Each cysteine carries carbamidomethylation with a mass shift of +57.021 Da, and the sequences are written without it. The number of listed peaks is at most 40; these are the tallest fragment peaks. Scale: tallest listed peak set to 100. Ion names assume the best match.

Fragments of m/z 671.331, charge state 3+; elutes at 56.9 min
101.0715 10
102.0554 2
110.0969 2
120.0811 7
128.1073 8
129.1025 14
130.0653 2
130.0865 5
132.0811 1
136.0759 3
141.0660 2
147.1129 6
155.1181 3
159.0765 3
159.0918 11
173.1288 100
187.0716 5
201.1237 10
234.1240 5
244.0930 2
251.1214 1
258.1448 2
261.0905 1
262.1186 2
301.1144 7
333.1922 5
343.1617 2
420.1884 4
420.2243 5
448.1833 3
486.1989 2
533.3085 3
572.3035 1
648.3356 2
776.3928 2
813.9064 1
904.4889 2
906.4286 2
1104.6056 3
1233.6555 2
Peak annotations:
147.1129,y1+
333.1922,y2+
420.2243,y3+
533.3085,y4+
648.3356,y5+
776.3928,y6+
904.4889,y7+
1104.6056,y9+
1233.6555,y10+
906.4286,y15++
201.1237,b2+
258.1448,b3+
129.1025,y1-H2O+
130.0865,y1-NH3+
173.1288,a2+
159.0765,GE-CO internal
187.0716,GE internal
234.1240,NF-CO internal
244.0930,EN internal
261.0905,ME internal
262.1186,NF internal
301.1144,GEN internal
448.1833,GENF internal
101.0715,immonium Q
102.0554,immonium E
120.0811,immonium F
159.0918,immonium W
Putative peptide: TVGENFMESLKQDLSWK
ID confidence: very high, 99%
Modifications: none
Bond coverage: 11 of 16
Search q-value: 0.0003
Stretches of unproven order: T1-V2, E4-M7, S9-L10

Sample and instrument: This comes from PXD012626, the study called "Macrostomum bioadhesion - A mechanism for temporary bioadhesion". Taxonomy: Macrostomum lignano. Conditions of this sample: strain: DV1. Cleaved with trypsin. The spectra come from Q Exactive, and fragmentation was by HCD.